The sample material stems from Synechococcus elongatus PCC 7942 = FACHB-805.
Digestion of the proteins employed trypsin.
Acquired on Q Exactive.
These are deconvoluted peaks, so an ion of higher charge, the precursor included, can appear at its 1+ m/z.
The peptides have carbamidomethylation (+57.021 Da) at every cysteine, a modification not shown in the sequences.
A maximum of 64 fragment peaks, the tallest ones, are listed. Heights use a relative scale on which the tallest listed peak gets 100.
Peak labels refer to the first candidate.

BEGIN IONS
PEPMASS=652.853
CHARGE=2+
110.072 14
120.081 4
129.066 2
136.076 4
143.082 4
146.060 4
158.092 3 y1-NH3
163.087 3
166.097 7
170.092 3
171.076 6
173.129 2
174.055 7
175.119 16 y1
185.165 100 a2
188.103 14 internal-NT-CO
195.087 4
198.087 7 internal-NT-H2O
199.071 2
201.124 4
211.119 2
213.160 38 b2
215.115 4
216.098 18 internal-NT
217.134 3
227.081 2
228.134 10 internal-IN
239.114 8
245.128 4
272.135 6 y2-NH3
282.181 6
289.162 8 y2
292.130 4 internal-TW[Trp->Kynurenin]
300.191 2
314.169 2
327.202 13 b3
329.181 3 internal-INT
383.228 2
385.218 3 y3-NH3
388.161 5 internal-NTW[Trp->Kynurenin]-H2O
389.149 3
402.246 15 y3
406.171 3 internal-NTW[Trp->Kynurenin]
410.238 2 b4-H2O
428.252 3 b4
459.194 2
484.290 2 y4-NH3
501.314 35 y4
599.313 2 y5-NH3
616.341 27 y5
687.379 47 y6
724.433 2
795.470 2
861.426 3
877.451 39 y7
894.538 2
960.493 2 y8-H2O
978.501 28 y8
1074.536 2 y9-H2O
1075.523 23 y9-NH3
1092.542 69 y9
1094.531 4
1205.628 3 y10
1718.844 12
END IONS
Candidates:
1. VINTW[Trp->Kynurenin]ADVLNR - 0.90
Intensity explained: 80%
Observed mass: 1303.691 Da
Residues whose order the peaks leave open: none